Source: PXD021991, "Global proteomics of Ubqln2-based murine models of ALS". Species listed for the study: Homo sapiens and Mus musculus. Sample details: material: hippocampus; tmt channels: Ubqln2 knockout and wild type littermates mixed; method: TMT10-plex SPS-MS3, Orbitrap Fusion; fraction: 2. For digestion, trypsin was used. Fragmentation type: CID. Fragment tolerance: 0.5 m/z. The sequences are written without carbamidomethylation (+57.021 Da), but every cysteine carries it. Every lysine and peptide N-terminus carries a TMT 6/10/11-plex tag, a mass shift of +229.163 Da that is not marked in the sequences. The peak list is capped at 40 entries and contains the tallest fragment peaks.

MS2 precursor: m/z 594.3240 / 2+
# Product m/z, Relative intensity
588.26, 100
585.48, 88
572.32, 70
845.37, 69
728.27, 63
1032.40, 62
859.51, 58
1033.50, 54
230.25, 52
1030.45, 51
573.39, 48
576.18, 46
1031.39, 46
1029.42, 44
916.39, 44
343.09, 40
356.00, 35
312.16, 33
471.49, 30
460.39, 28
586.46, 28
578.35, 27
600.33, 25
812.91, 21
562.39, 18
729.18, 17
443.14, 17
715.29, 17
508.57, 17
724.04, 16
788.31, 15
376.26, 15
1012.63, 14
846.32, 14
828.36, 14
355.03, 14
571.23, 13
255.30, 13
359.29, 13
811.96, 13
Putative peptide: LQEQMGPR (0.99)
Modified residues: only the fixed ones | Molecular formula: C47[13C]4H87N14[15N]O15S | Theoretical neutral mass: 1186.6331 Da | Error: +0.3 ppm | Matched intensity: 50% | Bond coverage: 6 of 7 | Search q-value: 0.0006 | Source protein: Frmpd3 (Frmpd3, A0A3G0YW97) | Taxon: Mus musculus
Ions assigned: b1+ 343.09; y6++ 359.29; y4-NH3+ or a2+ 443.14; y4+ 460.39; b2+ 471.49; y5-NH3+ 571.23; a3+ 572.32; precursor-H2O++ 585.48; y5+ 588.26; b3+ 600.33; b4+ 728.27; b4+ isotope 729.18; y7-NH3+ 828.36; y7+ 845.37; y7+ isotope 846.32; b5+ 859.51; b6+ 916.39